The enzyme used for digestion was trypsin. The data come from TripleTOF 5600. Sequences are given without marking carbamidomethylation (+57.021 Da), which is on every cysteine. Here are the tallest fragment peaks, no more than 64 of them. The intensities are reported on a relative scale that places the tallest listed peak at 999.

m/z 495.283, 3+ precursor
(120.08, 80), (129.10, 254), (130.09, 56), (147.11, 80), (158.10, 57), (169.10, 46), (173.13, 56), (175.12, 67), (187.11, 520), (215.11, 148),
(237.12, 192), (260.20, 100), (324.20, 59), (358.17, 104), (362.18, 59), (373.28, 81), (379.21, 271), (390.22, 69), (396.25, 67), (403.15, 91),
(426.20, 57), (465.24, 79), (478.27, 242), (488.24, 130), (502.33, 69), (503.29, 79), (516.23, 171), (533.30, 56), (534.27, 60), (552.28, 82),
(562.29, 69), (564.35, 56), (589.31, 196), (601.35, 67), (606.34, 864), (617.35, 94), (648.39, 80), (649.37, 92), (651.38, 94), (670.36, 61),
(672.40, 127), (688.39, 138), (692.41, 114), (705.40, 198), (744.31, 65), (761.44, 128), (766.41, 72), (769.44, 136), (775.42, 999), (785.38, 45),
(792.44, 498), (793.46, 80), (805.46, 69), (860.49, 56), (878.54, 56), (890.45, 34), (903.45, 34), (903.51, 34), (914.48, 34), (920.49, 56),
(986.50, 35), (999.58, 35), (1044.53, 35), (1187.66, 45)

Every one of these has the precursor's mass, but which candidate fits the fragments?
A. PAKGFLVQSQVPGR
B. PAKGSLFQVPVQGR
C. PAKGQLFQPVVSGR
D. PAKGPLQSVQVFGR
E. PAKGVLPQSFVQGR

Option D: PAKGPLQSVQVFGR. Matched ions (b and y): 2 for A, 2 for B, 2 for C, 10 for D and 4 for E.

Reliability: near certain
Assigned peaks:
* 379.21 = y3
* 478.27 = y4
* 606.34 = y5
* 705.40 = y6
* 792.44 = y7
* 920.49 = y8
* 1187.66 = y11
* 169.10 = b2
* 564.35 = b6
* 692.41 = b7
* 158.10 = y1-NH3
* 362.18 = y3-NH3
* 589.31 = y5-NH3
* 903.45 = y8-NH3
* 649.37 = y12-H2O++
* 761.44 = b8-H2O
* 860.49 = b9-H2O
* 187.11 = internal SV
* 120.08 = imm. F